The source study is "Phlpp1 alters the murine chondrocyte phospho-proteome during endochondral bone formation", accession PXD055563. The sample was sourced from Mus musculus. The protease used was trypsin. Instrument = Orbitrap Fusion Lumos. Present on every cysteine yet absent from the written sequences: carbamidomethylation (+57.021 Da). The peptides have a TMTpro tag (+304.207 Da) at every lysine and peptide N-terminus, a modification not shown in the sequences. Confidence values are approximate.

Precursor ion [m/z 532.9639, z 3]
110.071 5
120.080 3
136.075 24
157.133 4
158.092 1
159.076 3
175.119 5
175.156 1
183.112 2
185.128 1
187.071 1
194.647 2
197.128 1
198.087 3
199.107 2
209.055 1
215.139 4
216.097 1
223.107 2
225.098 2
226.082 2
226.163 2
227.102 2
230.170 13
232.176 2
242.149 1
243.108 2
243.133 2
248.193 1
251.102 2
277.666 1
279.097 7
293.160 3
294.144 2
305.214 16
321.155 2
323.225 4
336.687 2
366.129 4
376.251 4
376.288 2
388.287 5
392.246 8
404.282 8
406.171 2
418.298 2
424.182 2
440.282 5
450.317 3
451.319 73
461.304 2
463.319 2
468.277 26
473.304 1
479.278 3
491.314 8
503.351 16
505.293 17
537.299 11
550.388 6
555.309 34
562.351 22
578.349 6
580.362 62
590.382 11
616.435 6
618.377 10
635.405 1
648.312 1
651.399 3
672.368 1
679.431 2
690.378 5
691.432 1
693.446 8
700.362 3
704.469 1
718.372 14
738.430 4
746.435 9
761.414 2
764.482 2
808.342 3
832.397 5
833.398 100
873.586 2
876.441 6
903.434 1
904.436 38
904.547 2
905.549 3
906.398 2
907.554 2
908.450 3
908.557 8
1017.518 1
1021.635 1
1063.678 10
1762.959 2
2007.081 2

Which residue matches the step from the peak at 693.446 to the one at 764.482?
A difference of 71.036 is observed; it matches alanine (A), residue mass 71.037.

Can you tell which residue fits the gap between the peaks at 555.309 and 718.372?
The difference is 163.063, which corresponds to tyrosine (Y), residue mass 163.063.

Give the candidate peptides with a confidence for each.
YSYDALEK
Posterior probability: 99%
Other candidates: nothing close

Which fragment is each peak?
y1 +K = 451.32 | y1++ = 226.16 | y2 +E = 580.36 | y3 +L = 693.45 | y4 +A = 764.48 | b1 +Y = 468.28 | b2 +S = 555.31 | b3 +Y = 718.37 | b4 +D = 833.40 | b5 +A = 904.44 | b6 +L = 1017.52 | y2-H2O = 562.35 | b2-H2O = 537.30 | b3-H2O = 700.36 | a1 = 440.28 | a3 = 690.38 | a5 = 876.44 | int(AL-CO) = 157.13 | int(DA-CO) = 159.08 | int(AL) = 185.13 | int(DA) = 187.07 | int(LE-CO) = 215.14 | int(SY-CO) = 223.11 | int(LE) = 243.13 | int(SY) = 251.10 | int(YD) = 279.10 | int(SYD) = 366.13 | imm. Y = 136.08 | tag ion = 305.21

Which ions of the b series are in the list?
b1, b2, b3, b4, b5 and b6.

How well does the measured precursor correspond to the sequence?
The deviation from the calculated m/z of 532.9637 is +0.4 ppm.

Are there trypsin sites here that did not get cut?
Missed sites: 0.

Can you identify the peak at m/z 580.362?
m/z 580.362 = y2; the last 2 residues (EK), charge 1+.